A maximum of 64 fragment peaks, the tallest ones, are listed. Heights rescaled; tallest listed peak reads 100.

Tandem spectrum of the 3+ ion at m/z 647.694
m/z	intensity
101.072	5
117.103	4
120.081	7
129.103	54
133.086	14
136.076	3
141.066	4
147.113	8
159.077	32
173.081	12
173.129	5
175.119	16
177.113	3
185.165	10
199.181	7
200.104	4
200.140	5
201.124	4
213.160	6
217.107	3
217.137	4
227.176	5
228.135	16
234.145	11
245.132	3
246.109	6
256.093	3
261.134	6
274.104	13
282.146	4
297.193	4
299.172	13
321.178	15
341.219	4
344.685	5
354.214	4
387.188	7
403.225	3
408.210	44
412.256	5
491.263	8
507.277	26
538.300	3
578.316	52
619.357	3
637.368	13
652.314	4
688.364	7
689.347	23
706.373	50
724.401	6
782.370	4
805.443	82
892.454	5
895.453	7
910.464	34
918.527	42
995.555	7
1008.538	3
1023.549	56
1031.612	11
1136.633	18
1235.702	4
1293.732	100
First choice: KPAGPSVSE[+57.0215]LIVQAVSSSK, probability 90%
Chemical formula: C84H145N23O29
Theoretical neutral mass: 1940.0579 Da
Intensity explained: 74%
Bonds covered: 15 of 18
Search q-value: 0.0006
Taxon: Mus musculus
Annotation:
101.072	5	imm. Q
117.103	4	?
120.081	7	?
129.103	54	y1-H2O
133.086	14	?
136.076	3	?
141.066	4	?
147.113	8	y1
159.077	32	?
173.081	12	?
173.129	5	?
175.119	16	?
177.113	3	?
185.165	10	int IV-CO
199.181	7	int LI-CO
200.104	4	int QA
200.140	5	int VQ-CO
201.124	4	?
213.160	6	int IV
217.107	3	?
217.137	4	?
227.176	5	int LI
228.135	16	int VQ
234.145	11	y2
245.132	3	?
246.109	6	int SE[+57.0215]-CO
256.093	3	int SE[+57.0215]-H2O
261.134	6	?
274.104	13	int SE[+57.0215]
282.146	4	?
297.193	4	b3
299.172	13	int VQA
321.178	15	y3
341.219	4	int IVQ
344.685	5	y7-H2O++
354.214	4	b4
387.188	7	int SE[+57.0215]L
403.225	3	y8++
408.210	44	y4
412.256	5	int IVQA
491.263	8	?
507.277	26	y5
538.300	3	b6
578.316	52	y6
619.357	3	b7-H2O
637.368	13	b7
652.314	4	?
688.364	7	y7-H2O
689.347	23	y7-NH3
706.373	50	y7
724.401	6	b8
782.370	4	?
805.443	82	y8
892.454	5	b9-H2O
895.453	7	?
910.464	34	b9
918.527	42	y9
995.555	7	a10
1008.538	3	?
1023.549	56	b10
1031.612	11	y10
1136.633	18	b11
1235.702	4	b12
1293.732	100	?

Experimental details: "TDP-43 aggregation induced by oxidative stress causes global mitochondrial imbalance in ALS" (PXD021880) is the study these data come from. Sample organism: Mus musculus. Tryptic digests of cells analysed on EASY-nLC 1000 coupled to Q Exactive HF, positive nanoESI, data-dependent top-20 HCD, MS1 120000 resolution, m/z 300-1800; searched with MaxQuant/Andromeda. Proteolytic enzyme: trypsin. Data were collected on Q Exactive HF. Multiply charged fragments may be listed at their singly charged m/z, since the data were charge-deconvoluted.